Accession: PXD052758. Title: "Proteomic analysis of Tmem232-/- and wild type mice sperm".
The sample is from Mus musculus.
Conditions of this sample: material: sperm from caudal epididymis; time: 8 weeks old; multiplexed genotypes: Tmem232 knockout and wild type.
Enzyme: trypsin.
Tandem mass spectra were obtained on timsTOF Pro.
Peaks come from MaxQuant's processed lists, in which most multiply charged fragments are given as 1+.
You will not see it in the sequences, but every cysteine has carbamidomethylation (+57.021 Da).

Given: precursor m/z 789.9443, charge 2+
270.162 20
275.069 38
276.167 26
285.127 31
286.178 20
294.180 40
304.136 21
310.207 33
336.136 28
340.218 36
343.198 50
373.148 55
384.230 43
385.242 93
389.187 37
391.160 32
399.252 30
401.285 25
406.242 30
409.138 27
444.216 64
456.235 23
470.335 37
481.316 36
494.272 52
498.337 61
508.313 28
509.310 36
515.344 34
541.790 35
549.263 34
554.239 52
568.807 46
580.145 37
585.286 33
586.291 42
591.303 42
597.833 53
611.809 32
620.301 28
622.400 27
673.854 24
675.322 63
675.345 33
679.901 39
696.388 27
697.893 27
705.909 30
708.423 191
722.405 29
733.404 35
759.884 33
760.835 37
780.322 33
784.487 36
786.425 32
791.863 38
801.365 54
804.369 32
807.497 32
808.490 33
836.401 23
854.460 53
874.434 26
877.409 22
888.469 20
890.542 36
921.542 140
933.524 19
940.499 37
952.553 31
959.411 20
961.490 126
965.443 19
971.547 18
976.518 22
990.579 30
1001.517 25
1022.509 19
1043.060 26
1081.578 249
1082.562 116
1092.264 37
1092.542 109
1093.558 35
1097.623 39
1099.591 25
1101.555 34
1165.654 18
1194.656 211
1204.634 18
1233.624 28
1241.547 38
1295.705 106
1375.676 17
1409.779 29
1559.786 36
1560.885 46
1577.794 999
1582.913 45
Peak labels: 1081.578 [y9], 1194.656 [y10], 708.423 [y6], 921.542 [y8], 1295.705 [y11], 385.242 [b4], 498.337 [b5], 597.833 [y10^2], 854.460 [b8-NH3], 294.180 [y2], 940.499 [b9-H2O], 470.335 [a5], 807.497 [y7], 508.313 [y4], 696.388 [y12-NH3^2], 286.178 [internal ALT]
Sequences that fit: {"VALTICNVSITLFK": 0.99}
Modifications: only the fixed ones
Calculated mass: 1577.8851 Da
Bonds covered: 8 of 13
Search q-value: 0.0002
Taxon: Mus musculus
Order taken from the database: V1-L3, S9-I10, T11-L12, F13-K14